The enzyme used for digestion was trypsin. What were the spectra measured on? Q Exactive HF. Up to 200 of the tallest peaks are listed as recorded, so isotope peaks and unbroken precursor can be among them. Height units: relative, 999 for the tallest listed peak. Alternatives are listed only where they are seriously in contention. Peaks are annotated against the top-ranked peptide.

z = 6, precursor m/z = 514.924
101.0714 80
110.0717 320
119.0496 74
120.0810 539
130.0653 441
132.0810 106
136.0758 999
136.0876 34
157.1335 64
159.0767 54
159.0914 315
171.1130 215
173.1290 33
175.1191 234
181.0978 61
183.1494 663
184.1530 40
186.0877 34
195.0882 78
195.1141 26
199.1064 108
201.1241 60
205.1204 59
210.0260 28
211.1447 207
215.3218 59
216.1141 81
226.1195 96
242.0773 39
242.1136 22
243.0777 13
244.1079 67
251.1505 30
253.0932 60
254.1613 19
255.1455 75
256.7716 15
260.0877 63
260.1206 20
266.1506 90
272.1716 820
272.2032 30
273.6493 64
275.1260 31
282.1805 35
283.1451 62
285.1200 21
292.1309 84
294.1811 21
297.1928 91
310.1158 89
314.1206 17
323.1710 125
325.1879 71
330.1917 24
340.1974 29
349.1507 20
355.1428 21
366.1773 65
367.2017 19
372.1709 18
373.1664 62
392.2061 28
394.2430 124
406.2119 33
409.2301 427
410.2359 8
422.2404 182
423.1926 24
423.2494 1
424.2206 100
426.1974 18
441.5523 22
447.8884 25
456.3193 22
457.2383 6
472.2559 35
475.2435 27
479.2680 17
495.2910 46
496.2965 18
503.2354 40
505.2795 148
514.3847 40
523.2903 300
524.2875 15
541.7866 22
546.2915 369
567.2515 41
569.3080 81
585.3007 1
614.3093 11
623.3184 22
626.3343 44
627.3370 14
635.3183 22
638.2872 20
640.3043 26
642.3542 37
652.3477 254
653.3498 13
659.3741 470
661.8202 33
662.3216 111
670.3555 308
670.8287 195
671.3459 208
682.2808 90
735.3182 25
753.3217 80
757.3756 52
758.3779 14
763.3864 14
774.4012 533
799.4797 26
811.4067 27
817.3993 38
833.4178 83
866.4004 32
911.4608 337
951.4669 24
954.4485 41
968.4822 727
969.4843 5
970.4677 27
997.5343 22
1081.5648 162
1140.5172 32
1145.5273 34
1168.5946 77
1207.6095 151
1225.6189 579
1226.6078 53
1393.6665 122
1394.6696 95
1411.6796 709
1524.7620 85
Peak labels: 101.0714 -> imm. Q, 110.0717 -> imm. H, 120.0810 -> imm. F, 136.0758 -> imm. Y, 159.0767 -> SA internal, 159.0914 -> imm. W, 171.1130 -> a2, 173.1290 -> SL-CO internal, 175.1191 -> y1, 181.0978 -> b2-H2O, 183.1494 -> PI-CO internal, 184.1530 -> PI-CO internal 13C, 186.0877 -> QG internal, 195.0882 -> GH internal, 195.1141 -> PP internal, 199.1064 -> b2, 201.1241 -> SL internal, 205.1204 -> y3 2+, 211.1447 -> PI internal, 216.1141 -> GW-CO internal, 226.1195 -> PAG internal, 242.0773 -> N(deam)GS-H2O internal, 244.1079 -> GW internal, 251.1505 -> IH internal, 253.0932 -> HD internal, 254.1613 -> y2-H2O, 255.1455 -> y2-NH3, 260.0877 -> N(deam)GS internal, 266.1506 -> PPA internal, 272.1716 -> y2, 273.6493 -> y4 2+, 275.1260 -> HH internal, 282.1805 -> PIA internal, 292.1309 -> YQ internal, 310.1158 -> GHD internal, 323.1710 -> PPAG internal, 325.1879 -> PAGV internal, 330.1917 -> y5 2+, 349.1507 -> YQG internal, 366.1773 -> HDI internal, 367.2017 -> b4, 392.2061 -> y3-NH3, 406.2119 -> b5-H2O, 409.2301 -> y3, 410.2359 -> y3 13C, 422.2404 -> PPAGV internal, 424.2206 -> b5, 472.2559 -> PAGVF internal, 495.2910 -> a6, 496.2965 -> a6 13C, 503.2354 -> HDIH internal, 505.2795 -> b6-H2O, 523.2903 -> b6, 546.2915 -> y4, 569.3080 -> PPAGVF internal, 635.3183 -> PAGVFY internal, 642.3542 -> y5-NH3, 652.3477 -> b7-H2O, 653.3498 -> b7-H2O 13C, 659.3741 -> y5, 661.8202 -> y12-H2O 2+, 662.3216 -> y12-NH3 2+, 670.3555 -> b7, 670.8287 -> y12 2+, 757.3756 -> y6-NH3, 758.3779 -> y6-NH3 13C, 774.4012 -> y6, 811.4067 -> y15 2+, 833.4178 -> b8, 911.4608 -> y7, 951.4669 -> y8-NH3, 968.4822 -> y8, 969.4843 -> y8 13C, 1081.5648 -> y9, 1168.5946 -> y10, 1207.6095 -> y11-H2O, 1225.6189 -> y11, 1393.6665 -> y13-H2O, 1394.6696 -> y13-H2O 13C, 1411.6796 -> y13, 1524.7620 -> y14
Assignment: TPPAGVFYQGWSATPIAN(deam)GSLGHDIHHPR
Chance of being right: 0.99
Mods: deamidation on N18; Elemental formula: C140H202N40O40; Calculated monoisotopic mass: 3083.5002 Da; Share of listed intensity explained: 84%; Bond coverage: 21 of 28; Precursor neutral mass: 3083.500 Da; Order taken from the database: T1-P2, P3-A4, Q9-T14